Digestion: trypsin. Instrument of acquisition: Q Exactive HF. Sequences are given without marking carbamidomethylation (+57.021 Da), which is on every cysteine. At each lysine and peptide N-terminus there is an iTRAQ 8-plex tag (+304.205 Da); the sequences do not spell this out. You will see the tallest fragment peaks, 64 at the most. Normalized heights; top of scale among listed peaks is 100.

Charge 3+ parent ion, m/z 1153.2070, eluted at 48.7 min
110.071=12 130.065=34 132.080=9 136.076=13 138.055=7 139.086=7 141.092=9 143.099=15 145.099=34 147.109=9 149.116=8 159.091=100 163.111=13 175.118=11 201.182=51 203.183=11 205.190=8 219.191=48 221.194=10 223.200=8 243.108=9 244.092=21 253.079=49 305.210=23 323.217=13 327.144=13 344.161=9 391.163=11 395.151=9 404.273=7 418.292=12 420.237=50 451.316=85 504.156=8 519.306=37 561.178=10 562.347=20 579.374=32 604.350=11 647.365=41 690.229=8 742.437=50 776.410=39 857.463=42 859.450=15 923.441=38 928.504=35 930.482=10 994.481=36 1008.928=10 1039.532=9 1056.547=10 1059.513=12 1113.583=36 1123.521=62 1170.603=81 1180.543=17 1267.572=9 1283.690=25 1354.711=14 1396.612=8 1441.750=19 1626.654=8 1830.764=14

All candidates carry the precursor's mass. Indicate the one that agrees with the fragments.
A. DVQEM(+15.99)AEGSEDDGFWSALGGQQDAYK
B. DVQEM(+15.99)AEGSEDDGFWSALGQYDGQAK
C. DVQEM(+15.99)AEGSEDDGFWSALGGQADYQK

C = DVQEM(+15.99)AEGSEDDGFWSALGGQADYQK. Matched b and y ions by option: 20 for A, 18 for B and 23 for C.

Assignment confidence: 99%
Assignments: 136.076 is immonium Y, 159.091 is immonium W, 243.108 is int GGQ, 305.210 is whole tag, 420.237 is b1, 451.316 is y1, 519.306 is b2, 562.347 is y2-NH3, 579.374 is y2, 647.365 is b3, 742.437 is y3, 776.410 is b4, 857.463 is y4, 923.441 is b5, 928.504 is y5, 930.482 is b6-CH4SO, 994.481 is b6, 1039.532 is y6-NH3, 1056.547 is y6, 1113.583 is y7, 1123.521 is b7, 1170.603 is y8, 1180.543 is b8, 1267.572 is b9, 1283.690 is y9, 1354.711 is y10, 1396.612 is b10, 1441.750 is y11, 1626.654 is b12, 1830.764 is b14